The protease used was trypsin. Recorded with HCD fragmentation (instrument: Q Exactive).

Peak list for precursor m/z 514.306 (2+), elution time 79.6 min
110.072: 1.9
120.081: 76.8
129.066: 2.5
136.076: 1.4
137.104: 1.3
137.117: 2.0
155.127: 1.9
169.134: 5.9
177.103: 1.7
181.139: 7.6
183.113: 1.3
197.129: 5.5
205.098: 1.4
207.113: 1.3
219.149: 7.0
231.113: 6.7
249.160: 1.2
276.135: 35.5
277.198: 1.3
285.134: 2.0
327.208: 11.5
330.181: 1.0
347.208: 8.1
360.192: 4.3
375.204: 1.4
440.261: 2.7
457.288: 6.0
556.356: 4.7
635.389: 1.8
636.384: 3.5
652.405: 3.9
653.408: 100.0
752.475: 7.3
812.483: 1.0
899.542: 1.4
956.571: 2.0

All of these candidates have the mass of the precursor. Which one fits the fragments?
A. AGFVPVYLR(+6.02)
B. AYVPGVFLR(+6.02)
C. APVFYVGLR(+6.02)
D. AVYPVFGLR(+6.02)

AGFVPVYLR(+6.02), listed as A. The number of matched b and y ions is 11 for A, 2 for B, 2 for C and 2 for D.

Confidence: near certain, 99%
Ions assigned: 653.41 (y5); 120.08 (F immonium); 276.14 (b3); 327.21 (y5^2); 347.21 (a4); 181.14 (y1); 752.48 (y6); 457.29 (y3); 169.13 (int(VP-CO)); 197.13 (int(VP)); 556.36 (y4); 360.19 (int(PVY)); 636.38 (y5-NH3); 440.26 (y3-NH3); 129.07 (b2); 956.57 (y8); 177.10 (int(GF-CO)); 136.08 (Y immonium); 205.10 (int(GF)); 899.54 (y7); 375.20 (b4); 277.20 (y2-NH3)